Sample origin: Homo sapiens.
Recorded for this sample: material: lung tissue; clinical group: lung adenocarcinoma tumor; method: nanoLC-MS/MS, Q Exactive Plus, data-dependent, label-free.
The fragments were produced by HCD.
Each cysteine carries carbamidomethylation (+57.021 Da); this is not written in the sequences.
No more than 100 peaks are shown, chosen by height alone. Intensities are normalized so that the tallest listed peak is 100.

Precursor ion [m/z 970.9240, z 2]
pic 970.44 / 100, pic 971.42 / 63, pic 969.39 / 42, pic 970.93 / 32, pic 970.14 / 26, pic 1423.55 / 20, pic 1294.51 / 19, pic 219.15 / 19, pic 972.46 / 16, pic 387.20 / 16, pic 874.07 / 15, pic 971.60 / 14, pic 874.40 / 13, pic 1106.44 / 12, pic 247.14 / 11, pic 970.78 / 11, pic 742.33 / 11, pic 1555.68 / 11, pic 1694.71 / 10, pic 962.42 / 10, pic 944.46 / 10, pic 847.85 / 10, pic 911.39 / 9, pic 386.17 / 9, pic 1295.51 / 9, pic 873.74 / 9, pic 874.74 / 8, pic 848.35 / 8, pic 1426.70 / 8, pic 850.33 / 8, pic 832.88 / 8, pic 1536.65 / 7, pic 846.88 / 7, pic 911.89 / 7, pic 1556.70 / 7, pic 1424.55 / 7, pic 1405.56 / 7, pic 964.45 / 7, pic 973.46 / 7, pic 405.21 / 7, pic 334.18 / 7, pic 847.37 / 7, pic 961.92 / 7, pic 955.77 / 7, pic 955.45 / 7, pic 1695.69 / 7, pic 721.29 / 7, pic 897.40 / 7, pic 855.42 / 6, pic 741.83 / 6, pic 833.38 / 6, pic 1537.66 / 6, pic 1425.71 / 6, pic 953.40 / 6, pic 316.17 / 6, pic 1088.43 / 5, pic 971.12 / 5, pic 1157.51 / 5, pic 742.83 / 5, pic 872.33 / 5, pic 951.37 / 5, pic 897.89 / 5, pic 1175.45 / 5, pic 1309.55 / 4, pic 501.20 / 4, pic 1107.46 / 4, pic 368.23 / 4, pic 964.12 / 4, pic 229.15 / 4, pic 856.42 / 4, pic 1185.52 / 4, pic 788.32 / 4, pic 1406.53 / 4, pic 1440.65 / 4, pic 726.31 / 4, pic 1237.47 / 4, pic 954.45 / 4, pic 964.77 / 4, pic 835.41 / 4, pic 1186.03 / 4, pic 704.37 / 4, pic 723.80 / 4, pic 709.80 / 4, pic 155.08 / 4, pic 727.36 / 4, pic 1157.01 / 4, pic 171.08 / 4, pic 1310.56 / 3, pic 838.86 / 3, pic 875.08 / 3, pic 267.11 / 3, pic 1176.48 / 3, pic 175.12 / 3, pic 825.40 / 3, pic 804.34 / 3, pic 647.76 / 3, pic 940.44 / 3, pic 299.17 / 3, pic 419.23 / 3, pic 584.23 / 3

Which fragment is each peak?
219.15 [a2+]; 247.14 [b2+]; 267.11 [HE internal]; 316.17 [b3-H2O+]; 334.18 [b3+]; 386.17 [y3+]; 387.20 [b4-H2O+]; 405.21 [b4+]; 501.20 [y4+]; 584.23 [PNQED internal]; 647.76 [y11++]; 704.37 [b7+]; 721.29 [PNQEDH internal]; 804.34 [y14++]; 835.41 [b8+]; 838.86 [y15-H2O++]; 846.88 [b15++]; 847.37 [b15++ isotope]; 847.85 [y15++]; 848.35 [y15++ isotope]; 872.33 [y7+]; 897.40 [y16++]; 911.39 [b16++]; 911.89 [b16++ isotope]; 951.37 [y8-H2O+]; 954.45 [b9-H2O+]; 961.92 [p-H2O++]; 962.42 [p-NH3++]; 970.93 [p++]; 1088.43 [y9-H2O+]; 1106.44 [y9+]; 1107.46 [y9+ isotope]; 1237.47 [y10+]; 1294.51 [y11+]; 1295.51 [y11+ isotope]; 1405.56 [y12-H2O+]; 1406.53 [y12-NH3+]; 1423.55 [y12+]; 1424.55 [y12+ isotope]; 1440.65 [b13+]; 1536.65 [y13+]; 1555.68 [b14+]; 1556.70 [b14+ isotope]; 1694.71 [y15+]

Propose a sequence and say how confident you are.
#1 FVSAIEGMHPNQEDHET, 99%

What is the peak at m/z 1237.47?
The signal at m/z 1237.47 is annotated y10+: the last 10 residues (MHPNQEDHET), charge 1+.

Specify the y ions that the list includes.
y3, y4, y7, y9, y10, y11, y12, y13, y14, y15 and y16.

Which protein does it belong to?
Lysosome membrane protein 2 (SCARB2, Q14108), residues 349 to 365.